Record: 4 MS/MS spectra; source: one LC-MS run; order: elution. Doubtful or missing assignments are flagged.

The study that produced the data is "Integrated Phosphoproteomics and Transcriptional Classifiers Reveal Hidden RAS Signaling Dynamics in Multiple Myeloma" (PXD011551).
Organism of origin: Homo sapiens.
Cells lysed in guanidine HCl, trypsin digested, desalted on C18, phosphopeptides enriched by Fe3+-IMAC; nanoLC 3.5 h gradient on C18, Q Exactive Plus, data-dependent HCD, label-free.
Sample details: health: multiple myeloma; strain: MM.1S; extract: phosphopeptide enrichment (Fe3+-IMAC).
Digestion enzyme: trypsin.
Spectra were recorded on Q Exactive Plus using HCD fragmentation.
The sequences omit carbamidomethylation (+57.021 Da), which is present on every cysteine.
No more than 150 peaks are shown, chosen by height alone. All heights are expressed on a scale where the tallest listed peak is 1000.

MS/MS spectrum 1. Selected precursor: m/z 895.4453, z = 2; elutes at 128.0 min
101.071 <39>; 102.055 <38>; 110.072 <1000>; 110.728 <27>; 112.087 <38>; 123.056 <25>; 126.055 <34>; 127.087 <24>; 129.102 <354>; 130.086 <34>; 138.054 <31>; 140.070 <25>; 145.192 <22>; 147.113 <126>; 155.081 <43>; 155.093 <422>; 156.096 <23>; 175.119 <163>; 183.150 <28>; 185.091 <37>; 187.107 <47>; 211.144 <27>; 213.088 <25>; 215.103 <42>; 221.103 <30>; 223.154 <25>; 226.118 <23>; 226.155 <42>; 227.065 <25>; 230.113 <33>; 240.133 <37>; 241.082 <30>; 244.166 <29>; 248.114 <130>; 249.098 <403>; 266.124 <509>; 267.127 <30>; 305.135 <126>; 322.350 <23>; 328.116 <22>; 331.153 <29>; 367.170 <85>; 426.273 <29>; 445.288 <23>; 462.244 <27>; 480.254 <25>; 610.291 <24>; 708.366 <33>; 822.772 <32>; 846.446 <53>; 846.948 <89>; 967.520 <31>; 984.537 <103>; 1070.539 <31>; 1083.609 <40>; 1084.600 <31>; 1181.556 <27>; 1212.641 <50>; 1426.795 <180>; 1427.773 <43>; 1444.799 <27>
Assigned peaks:
y1 +K	147.11
b2 +HQ	266.12
b3 +T	367.17
b4 +L	480.25
b6 +EV	708.37
y1-H2O	129.10
y1-NH3	130.09
y4-H3PO4	426.27
y9-H3PO4	984.54
y10-H3PO4	1083.61
y13-H3PO4	1426.80
b2-H2O	248.11
b2-NH3	249.10
b4-H2O	462.24
int(PL-CO)	183.15
int(VS)	187.11
int(PL)	211.14
int(QT)	230.11
immonium Q	101.07
immonium E	102.06
immonium H	110.07
immonium R-NH3	112.09
b2 13C	267.13
Peptide call: HQTLEVSLSRDS(ph)PLK
ID confidence: moderate, 70%
Close rivals: HQTLEVSLS(ph)RDSPLK [very weak, 15%]; HQTLEVS(ph)LSRDSPLK [very weak, 10%]
The doubt is over which residue is modified.
Protein's organism: Homo sapiens

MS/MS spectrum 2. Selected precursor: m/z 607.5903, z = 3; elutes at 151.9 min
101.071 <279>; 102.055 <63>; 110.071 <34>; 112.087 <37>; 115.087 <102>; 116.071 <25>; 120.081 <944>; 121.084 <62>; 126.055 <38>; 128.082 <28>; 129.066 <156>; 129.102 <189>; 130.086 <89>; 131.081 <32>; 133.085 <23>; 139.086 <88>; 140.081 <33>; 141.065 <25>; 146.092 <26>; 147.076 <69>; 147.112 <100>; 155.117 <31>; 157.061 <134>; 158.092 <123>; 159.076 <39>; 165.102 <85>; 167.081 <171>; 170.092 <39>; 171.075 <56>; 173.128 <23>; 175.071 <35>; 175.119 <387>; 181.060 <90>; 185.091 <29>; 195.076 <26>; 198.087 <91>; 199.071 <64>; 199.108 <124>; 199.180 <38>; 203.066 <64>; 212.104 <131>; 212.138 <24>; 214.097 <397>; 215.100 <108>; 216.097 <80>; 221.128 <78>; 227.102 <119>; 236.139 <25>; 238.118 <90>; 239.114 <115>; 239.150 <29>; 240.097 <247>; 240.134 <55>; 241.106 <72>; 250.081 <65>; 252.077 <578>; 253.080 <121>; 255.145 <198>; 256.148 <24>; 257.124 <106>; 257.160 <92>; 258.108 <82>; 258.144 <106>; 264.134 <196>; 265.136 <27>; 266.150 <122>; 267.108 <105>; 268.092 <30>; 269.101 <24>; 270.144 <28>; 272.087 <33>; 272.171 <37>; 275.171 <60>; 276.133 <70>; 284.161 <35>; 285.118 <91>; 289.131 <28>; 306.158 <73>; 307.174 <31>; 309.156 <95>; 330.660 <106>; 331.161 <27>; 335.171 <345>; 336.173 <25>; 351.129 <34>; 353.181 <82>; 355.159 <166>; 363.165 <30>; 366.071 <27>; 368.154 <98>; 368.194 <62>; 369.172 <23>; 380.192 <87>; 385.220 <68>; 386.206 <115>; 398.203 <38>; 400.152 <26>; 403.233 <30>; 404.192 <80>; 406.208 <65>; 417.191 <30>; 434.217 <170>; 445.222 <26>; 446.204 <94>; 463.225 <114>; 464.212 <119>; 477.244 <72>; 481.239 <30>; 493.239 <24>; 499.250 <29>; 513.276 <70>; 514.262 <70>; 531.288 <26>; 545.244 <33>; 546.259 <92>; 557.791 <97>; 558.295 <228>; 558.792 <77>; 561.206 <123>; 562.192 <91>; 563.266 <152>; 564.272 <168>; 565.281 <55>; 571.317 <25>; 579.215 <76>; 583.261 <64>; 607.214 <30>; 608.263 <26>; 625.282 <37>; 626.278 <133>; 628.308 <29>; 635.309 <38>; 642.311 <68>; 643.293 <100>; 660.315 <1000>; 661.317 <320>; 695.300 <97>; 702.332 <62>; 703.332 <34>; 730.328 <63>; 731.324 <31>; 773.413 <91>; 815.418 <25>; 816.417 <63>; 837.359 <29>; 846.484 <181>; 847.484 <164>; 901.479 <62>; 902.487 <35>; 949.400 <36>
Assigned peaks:
y1 +R	175.12
y2 +M	306.16
y3 +Q	434.22
y4 +E	563.27
y5 +P	660.32
y5^2	330.66
y8 +SSD	949.40
b2 +QS	216.10
y1-NH3	158.09
y2-NH3	289.13
y3-NH3	417.19
y4-H2O	545.24
y5-H2O	642.31
y5-NH3	643.29
b2-H2O	198.09
b2-NH3	199.07
b3-H3PO4	285.12
b3-NH3	366.07
b4-H3PO4	398.20
b5-H3PO4	499.25
b5-H2O	579.22
a1	101.07
int(PEQ)	355.16
int(FQS)	363.17
int(TFQS)	464.21
immonium E	102.06
immonium R-NH3	112.09
immonium F	120.08
immonium F 13C	121.08
y5^2 13C	331.16
y5 13C	661.32
Peptide call: QSS(ph)LTFQSSDPEQMR
ID confidence: moderate, 65%
Close rivals: QSSLT(ph)FQSSDPEQMR [very weak, 25%]
The doubt is over which residue is modified.
Protein's organism: Homo sapiens

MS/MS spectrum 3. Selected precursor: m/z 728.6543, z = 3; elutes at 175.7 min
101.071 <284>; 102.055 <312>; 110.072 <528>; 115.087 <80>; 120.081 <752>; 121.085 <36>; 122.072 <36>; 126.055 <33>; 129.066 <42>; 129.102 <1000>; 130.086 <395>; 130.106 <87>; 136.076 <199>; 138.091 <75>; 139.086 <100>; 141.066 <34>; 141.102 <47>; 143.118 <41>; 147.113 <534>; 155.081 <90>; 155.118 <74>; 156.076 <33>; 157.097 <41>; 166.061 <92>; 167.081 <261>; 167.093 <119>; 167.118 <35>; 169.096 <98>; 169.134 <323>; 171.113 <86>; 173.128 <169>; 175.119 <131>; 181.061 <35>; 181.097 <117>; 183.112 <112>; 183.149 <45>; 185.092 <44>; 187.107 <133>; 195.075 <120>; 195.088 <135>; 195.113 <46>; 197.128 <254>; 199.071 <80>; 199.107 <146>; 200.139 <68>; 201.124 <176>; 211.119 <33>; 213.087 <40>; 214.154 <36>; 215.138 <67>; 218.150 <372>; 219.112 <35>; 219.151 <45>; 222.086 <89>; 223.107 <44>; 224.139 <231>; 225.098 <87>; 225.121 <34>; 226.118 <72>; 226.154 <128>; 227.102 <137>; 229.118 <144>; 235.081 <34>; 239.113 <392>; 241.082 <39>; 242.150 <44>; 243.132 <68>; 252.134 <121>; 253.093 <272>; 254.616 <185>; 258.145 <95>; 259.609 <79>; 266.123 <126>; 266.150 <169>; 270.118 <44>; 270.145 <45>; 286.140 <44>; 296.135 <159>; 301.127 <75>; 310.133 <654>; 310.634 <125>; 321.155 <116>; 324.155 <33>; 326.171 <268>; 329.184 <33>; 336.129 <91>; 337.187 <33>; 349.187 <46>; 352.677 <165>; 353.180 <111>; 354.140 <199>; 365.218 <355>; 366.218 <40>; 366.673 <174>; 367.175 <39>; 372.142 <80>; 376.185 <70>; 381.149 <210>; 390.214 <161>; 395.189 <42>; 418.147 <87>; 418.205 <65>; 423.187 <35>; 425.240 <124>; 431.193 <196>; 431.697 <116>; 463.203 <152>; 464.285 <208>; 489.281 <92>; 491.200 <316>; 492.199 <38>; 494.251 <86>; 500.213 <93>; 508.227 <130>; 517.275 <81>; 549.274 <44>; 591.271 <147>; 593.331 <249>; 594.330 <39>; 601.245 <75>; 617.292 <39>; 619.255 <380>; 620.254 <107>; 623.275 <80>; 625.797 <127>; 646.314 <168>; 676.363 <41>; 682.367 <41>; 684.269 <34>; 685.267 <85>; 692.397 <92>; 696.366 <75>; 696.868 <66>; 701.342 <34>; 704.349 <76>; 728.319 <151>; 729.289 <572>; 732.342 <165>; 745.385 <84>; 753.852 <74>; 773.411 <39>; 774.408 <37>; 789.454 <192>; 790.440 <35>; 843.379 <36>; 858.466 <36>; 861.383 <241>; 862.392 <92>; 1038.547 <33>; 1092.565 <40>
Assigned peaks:
y1 +K	147.11
y2 +A	218.15
y3 +F	365.22
y3^2	183.11
y4 +V	464.29
y5 +E	593.33
y6 +V	692.40
y7 +P	789.45
b2 +TH	239.11
b3 +D	354.14
b4 +H	491.20
b5 +Q	619.26
b5^2	310.13
b6 +L	732.34
b6^2	366.67
b7 +E	861.38
b7^2	431.19
y1-H2O	129.10
y1-NH3	130.09
y2-H2O	200.14
y2-NH3	201.12
y8-H3PO4	858.47
b3-H2O	336.13
b5-H2O	601.25
b5-H2O^2	301.13
b7-H2O	843.38
a2	211.12
a4	463.20
a6	704.35
int(PV-CO)	169.13
int(PV)	197.13
int(QL-CO)	214.15
int(LE-CO)	215.14
int(FA)	219.11
int(HD-CO)	225.10
int(LE-H2O)	225.12
int(VE)	229.12
int(QL)	242.15
int(LE)	243.13
int(HD)	253.09
int(HQ)	266.12
int(PVE)	326.17
int(EVF)	376.19
int(DHQ)	381.15
int(PVEV)	425.24
immonium Q	101.07
immonium E	102.06
immonium H	110.07
immonium F	120.08
immonium F 13C	121.09
y1-H2O 13C	130.11
y2 13C	219.15
b5^2 13C	310.63
y3 13C	366.22
b6^2 13C	367.18
b7^2 13C	431.70
b4 13C	492.20
y5 13C	594.33
b5 13C	620.25
b7 13C	862.39
Peptide call: THDHQLESS(ph)LS(ph)PVEVFAK
ID confidence: weak, 55%
Close rivals: THDHQLES(ph)SLS(ph)PVEVFAK [weak, 40%]
The doubt is over which residue is modified.
Protein's organism: Homo sapiens

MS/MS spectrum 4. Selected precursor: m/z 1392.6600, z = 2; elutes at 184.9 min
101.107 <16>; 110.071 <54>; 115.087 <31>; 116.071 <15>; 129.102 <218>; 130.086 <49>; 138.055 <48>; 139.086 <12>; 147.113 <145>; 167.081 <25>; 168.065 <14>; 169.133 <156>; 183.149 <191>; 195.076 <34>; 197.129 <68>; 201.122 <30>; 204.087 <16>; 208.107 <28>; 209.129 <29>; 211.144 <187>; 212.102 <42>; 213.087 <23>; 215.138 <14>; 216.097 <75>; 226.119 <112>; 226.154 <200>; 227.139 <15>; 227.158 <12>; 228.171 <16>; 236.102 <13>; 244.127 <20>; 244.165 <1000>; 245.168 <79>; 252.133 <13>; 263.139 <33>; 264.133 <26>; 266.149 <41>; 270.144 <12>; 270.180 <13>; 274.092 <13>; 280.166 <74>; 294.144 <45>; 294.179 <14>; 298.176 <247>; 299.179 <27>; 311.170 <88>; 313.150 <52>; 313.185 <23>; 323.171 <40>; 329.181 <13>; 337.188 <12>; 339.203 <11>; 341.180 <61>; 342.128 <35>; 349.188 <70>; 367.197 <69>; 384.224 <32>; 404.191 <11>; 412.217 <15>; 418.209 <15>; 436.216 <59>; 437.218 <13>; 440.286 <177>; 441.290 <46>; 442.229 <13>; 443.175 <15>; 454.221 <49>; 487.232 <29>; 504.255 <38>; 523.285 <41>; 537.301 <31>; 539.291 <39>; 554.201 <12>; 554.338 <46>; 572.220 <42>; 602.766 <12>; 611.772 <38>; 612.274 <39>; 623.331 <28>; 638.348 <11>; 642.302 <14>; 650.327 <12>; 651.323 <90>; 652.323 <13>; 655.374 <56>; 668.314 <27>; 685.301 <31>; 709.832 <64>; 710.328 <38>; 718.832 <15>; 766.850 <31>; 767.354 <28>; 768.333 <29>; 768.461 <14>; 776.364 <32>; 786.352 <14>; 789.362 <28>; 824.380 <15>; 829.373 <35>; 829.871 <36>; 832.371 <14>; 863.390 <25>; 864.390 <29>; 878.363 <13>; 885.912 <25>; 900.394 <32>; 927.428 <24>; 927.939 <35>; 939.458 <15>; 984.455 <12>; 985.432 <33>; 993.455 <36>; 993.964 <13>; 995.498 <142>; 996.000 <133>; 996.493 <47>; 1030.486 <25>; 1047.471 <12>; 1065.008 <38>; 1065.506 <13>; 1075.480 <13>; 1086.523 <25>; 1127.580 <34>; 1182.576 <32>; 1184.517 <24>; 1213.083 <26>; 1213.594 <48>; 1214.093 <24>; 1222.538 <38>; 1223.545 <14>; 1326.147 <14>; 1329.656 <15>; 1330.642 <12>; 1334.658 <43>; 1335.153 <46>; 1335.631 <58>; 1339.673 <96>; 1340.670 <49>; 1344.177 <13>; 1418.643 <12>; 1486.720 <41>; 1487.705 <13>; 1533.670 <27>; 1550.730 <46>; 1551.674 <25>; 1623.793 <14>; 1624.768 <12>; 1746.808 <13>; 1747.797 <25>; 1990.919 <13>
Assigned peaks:
y1 +K	147.11
y2 +P	244.17
y4 +PV	440.29
y5 +N	554.34
y6 +T	655.37
y7 +I	768.46
y10 +ETE	1127.58
y12 +PD	1339.67
y13 +F	1486.72
y14 +H	1623.79
y18^2	995.50
b3 +GSV	244.13
b4 +P	341.18
b16^2	829.37
y1-H2O	129.10
y1-NH3	130.09
y2-H2O	226.15
y2-NH3	227.14
y5-NH3	537.30
y6-NH3	638.35
b3-H2O	226.12
b4-H2O	323.17
b6-H2O	523.29
a4	313.19
int(PAT-H2O)	252.13
int(PPA)	266.15
int(PAT)	270.14
int(PLS-H2O)	280.17
int(PVP)	294.18
int(PLS)	298.18
int(NPV)	311.17
int(TNP)	313.15
int(ITN)	329.18
int(PDE)	342.13
int(PPAT)	367.20
int(TNPV)	412.22
int(PDET)	443.18
int(PPATH)	504.26
int(PDETE)	572.22
int(PPATHF)	651.32
int(PDETEI)	685.30
immonium K	101.11
immonium H	110.07
y2-H2O 13C	227.16
y2 13C	245.17
int(PLS) 13C	299.18
y4 13C	441.29
int(PPATHF) 13C	652.32
b16^2 13C	829.87
y18^2 13C	996.00
y18^2 13C2	996.49
y12 13C	1340.67
Peptide call: GSVPLSSS(ph)PPATHFPDETEITNPVPK
ID confidence: weak, 50%
Close rivals: GSVPLS(ph)SSPPATHFPDETEITNPVPK [very weak, 25%]; GSVPLSS(ph)SPPATHFPDETEITNPVPK [very weak, 10%]
The doubt is over which residue is modified.
Protein's organism: Homo sapiens